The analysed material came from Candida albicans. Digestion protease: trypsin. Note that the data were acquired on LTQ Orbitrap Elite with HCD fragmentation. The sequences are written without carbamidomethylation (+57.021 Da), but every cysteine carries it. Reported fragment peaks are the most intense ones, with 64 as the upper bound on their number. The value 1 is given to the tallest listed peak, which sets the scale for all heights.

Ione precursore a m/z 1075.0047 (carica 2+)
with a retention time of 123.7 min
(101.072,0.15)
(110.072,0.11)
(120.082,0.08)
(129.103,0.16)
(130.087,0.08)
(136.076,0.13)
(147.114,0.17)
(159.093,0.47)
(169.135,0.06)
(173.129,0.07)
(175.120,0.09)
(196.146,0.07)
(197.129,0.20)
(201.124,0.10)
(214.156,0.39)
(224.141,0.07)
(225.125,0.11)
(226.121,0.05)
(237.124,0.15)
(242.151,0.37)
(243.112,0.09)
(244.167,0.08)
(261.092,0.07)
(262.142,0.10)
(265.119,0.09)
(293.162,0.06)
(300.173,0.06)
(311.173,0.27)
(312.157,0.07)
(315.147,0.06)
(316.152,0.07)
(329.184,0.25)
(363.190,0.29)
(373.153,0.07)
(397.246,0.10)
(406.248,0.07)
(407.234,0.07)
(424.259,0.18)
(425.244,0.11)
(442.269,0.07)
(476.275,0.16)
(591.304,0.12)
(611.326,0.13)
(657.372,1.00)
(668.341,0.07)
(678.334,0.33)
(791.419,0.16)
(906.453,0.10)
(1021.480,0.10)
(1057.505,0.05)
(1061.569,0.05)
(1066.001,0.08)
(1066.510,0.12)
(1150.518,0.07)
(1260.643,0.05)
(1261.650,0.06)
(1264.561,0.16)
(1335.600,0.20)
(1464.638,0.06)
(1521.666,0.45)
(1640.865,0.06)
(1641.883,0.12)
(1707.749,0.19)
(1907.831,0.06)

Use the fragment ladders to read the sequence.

The precursor at m/z 1075.0047, charge 2+, has a neutral mass of 2147.995 Da.

y ions in order from the C-terminus, measured from water plus a proton (19.018):
y1 147.114: +128.096 = K
y2 262.142: +115.028 = D
y3 363.190: +101.048 = T
y4 476.275: +113.085 = L/I
y5 591.304: +115.029 = D
y6 678.334: +87.030 = S
y7 791.419: +113.085 = L/I
y8 906.453: +115.034 = D
y9 1021.480: +115.027 = D
y10 1150.518: +129.038 = E
y11 1264.561: +114.043 = N
y12 1335.600: +71.039 = A
y13 1464.638: +129.038 = E
y14 1521.666: +57.028 = G
y15 1707.749: +186.083 = W
Beyond the last y ion, up to the whole peptide (MH+): 441.25 = residues left unassigned

Stepping through the b ions from the N-terminus, beginning from a proton (1.007):
b2 242.151: +241.144 = tentatively L/I + Q, order unknown
b3 329.184: +87.033 = S
b4 442.269: +113.085 = L/I

These steps get as far as {241.144}SLWGEANEDDLSDLTDK, leaving the gaps open. L stands for leucine or isoleucine, which have the same mass.

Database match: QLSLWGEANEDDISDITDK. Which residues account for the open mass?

241.144: QL, 241.143 by calculation
The peptide's calculated mass is 2147.986 Da.

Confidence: 99%
Fragment ions:
m/z 147.114: y1
m/z 262.142: y2
m/z 363.190: y3
m/z 476.275: y4
m/z 591.304: y5
m/z 678.334: y6
m/z 791.419: y7
m/z 906.453: y8
m/z 1021.480: y9
m/z 1150.518: y10
m/z 1264.561: y11
m/z 1335.600: y12
m/z 1464.638: y13
m/z 1521.666: y14
m/z 1707.749: y15
m/z 242.151: b2
m/z 329.184: b3
m/z 442.269: b4
m/z 129.103: y1-H2O
m/z 130.087: y1-NH3
m/z 224.141: b2-H2O
m/z 225.125: b2-NH3
m/z 311.173: b3-H2O
m/z 312.157: b3-NH3
m/z 424.259: b4-H2O
m/z 425.244: b4-NH3
m/z 611.326: b5-NH3
m/z 668.341: b6-NH3
m/z 101.072: a1
m/z 214.156: a2
m/z 1066.001: parent-H2O²⁺
m/z 173.129: internal LS-CO
m/z 201.124: internal LS
m/z 300.173: internal LW
m/z 316.152: internal DIS
m/z 373.153: internal WGE
m/z 159.093: imm. W
m/z 1066.510: parent-H2O²⁺ M+1